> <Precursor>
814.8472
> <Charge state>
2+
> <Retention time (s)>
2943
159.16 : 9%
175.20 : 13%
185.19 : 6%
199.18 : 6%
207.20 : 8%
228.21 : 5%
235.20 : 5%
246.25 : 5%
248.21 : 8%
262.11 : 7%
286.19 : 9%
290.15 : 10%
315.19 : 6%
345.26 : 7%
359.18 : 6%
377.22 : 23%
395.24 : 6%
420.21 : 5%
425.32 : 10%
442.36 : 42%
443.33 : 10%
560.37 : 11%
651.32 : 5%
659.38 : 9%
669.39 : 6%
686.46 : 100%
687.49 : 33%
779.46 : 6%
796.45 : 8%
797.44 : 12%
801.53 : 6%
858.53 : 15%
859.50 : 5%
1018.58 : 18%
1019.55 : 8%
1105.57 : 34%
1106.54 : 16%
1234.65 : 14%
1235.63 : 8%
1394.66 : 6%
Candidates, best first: {"FSC(cam)ESC(cam)GDPFPGIR": 0.99}
Chemical formula: C69H101N19O23S2; Theoretical neutral mass: 1627.6759 Da; Intensity explained: 75%; Bond coverage: 10 of 13; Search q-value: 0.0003; From protein: RanBP2-type domain-containing protein (Tb10.70.1120, Q38B22); Position in protein: 216-229; Measured neutral mass: 1627.680 Da
Assigned peaks:
mz,ion
175.20,y1
207.20,a2
235.20,b2
345.26,y3
377.22,b3-H2O
395.24,b3
425.32,y4-NH3
442.36,y4
443.33,y4 M+1
669.39,y6-NH3
686.46,y6
687.49,y6 M+1
801.53,y7
858.53,y8
859.50,y8 M+1
1018.58,y9
1019.55,y9 M+1
1105.57,y10
1106.54,y10 M+1
1234.65,y11
1235.63,y11 M+1
1394.66,y12

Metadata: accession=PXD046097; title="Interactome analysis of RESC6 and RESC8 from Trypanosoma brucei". The origin of the sample is Trypanosoma brucei. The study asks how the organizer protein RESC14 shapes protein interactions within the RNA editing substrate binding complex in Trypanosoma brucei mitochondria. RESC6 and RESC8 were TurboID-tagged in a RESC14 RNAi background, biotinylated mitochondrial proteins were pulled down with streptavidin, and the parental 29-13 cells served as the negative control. Sample conditions: strain: procyclic form 29-13; material: mitochondrial extract; extract: streptavidin pulldown of biotinylated proteins; genotype: RESC8-TurboID, RESC14 RNAi. Protein cleavage by trypsin. The instrument was Orbitrap Fusion Lumos, and the fragmentation method was HCD. Fragment masses are of low resolution, good to about 0.5 m/z.